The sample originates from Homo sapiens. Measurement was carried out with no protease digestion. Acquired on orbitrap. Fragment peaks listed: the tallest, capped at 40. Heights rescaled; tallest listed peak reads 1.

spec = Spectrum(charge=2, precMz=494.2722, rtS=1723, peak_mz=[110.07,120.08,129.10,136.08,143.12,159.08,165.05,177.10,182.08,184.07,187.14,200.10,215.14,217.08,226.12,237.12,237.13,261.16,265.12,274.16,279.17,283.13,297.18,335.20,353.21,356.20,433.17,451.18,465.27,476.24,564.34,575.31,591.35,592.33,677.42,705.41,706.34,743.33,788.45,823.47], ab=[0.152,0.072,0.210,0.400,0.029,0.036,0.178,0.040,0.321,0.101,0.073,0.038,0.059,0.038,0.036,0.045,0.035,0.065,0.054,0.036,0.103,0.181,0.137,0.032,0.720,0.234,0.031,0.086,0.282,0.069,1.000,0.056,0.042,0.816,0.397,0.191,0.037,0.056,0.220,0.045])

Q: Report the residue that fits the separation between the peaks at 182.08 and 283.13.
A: Here the gap is 101.05, a match for threonine (T) with its residue mass of 101.05.

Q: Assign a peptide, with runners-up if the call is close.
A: AQRHVLTY
Est. probability: 0.99

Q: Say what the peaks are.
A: {"y1": 182.08, "y2": 283.13, "y6": 788.45, "b2": 200.10, "b3": 356.20, "b5": 592.33, "b6": 705.41, "b6++": 353.21, "y2-H2O": 265.12, "b4-NH3": 476.24, "b5-NH3": 575.31, "a5": 564.34, "a6": 677.42, "internal LT-CO": 187.14, "internal LT": 215.14, "internal HV": 237.13, "Imm-H": 110.07, "Imm-Y": 136.08}

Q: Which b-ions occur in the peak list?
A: b2, b3, b5 and b6.

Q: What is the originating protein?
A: Centriolar satellite-associated tubulin polyglutamylase complex regulator 1 (CSTPP1, Q9H6J7), residues 16 to 23.

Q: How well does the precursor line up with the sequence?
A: With a calculated m/z of 494.2722, the error comes to +0.1 ppm.